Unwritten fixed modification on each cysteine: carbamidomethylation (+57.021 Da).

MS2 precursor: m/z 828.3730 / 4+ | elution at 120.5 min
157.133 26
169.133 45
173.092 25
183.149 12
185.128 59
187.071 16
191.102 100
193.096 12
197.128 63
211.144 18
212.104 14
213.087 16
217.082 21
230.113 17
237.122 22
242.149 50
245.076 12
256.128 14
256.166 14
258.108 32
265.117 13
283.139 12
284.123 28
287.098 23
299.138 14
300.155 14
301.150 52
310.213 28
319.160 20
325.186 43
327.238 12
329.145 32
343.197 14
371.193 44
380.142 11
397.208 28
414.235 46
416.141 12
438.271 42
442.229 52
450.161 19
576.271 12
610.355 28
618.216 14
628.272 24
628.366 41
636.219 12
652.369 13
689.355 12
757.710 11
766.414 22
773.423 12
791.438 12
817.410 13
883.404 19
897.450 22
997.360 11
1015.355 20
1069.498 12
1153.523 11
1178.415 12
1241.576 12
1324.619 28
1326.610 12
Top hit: LAADAPLNMGDTATYYGGGDEGYTDYPVLQTA
How sure: probable
Mods: none
Elemental formula: C145H212N34O53S
Mass error: -0.9 ppm
Explained intensity: 81%
Bonds covered: 12 of 31
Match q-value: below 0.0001
Protein: NADH-dependent flavin oxidoreductase, Oye family (SPO2615, Q5LQ81)
Position in protein: 327-358
Fragment matches: y2 (191.102); PV internal (197.128); b2 (185.128); y3-H2O (301.150); b5 (442.229); LQ internal (242.149); y4-H2O (414.235); PV-CO internal (169.133); b4 (371.193); PLN internal (325.186); PVLQ internal (438.271); y6 (628.366); AAD internal (258.108); AADA internal (329.145); b14-H2O (1324.619); DAP internal (284.123); DAPL internal (397.208); y6-H2O (610.355); PVL internal (310.213); a2 (157.133); y2-H2O (173.092); PLNMGD internal (628.272); GGGD internal (287.098); TY-CO internal (237.122); b9 (897.450); b8 (766.414); DT internal (217.082); y3 (319.160); PL internal (211.144); QT internal (230.113); AD internal (187.071); b3 (256.166); QT-H2O internal (212.104); a4 (343.197); TY internal (265.117); b7 (652.369); DE internal (245.076); b11 (1069.498); b13 (1241.576); y7-H2O (773.423); PL-CO internal (183.149); YTD internal (380.142); b12-NH3 (1153.523)

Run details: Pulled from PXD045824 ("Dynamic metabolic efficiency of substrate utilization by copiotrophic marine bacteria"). Organisms in this study: Alteromonas macleodii and Ruegeria pomeroyi DSS-3. Conditions of this sample: strain: DSS-3; material: cells; medium: acetate. Peptides were generated by digestion with trypsin. Instrument of acquisition: Orbitrap Fusion.